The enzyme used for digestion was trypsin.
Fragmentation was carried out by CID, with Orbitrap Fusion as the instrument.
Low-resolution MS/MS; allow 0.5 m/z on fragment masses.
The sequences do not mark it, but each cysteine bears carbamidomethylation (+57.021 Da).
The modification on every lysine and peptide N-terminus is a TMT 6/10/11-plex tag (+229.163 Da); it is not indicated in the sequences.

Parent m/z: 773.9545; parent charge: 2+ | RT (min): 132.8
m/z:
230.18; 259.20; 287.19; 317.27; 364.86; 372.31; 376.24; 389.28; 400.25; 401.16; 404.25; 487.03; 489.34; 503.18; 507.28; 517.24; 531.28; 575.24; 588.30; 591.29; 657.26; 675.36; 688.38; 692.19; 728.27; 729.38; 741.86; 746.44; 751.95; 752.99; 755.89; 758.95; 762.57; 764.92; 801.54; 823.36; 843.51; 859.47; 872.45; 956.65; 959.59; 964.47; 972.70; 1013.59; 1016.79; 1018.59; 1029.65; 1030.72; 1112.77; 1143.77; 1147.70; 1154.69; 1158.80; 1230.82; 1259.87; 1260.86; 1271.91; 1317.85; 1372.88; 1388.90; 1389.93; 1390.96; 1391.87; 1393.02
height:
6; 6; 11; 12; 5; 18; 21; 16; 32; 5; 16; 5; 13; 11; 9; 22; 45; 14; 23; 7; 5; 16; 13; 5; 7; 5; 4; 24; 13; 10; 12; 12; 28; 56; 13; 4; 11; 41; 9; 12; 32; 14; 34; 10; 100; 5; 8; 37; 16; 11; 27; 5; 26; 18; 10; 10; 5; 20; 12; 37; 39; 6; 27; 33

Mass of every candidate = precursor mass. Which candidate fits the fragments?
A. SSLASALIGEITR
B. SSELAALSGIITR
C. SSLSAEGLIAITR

The answer is A. b and y ions with a match: 22 for A, 8 for B and 13 for C.

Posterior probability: 99%
Peak annotations:
ion	m/z
y3	389.28
y5	575.24
y6	688.38
y7	801.54
y8	872.45
y9	959.59
y10	1030.72
y11	1143.77
y12	1230.82
b1	317.27
b2	404.25
b3	517.24
b4	588.30
b5	675.36
b6	746.44
b7	859.47
b8	972.70
b9	1029.65
b10	1158.80
b11	1271.91
b12	1372.88
y2-NH3	259.20
y3-NH3	372.31
y10-NH3	1013.59
b5-H2O	657.26
b6-H2O	728.27
a2	376.24
a3	489.34
prec-H2O²⁺	764.92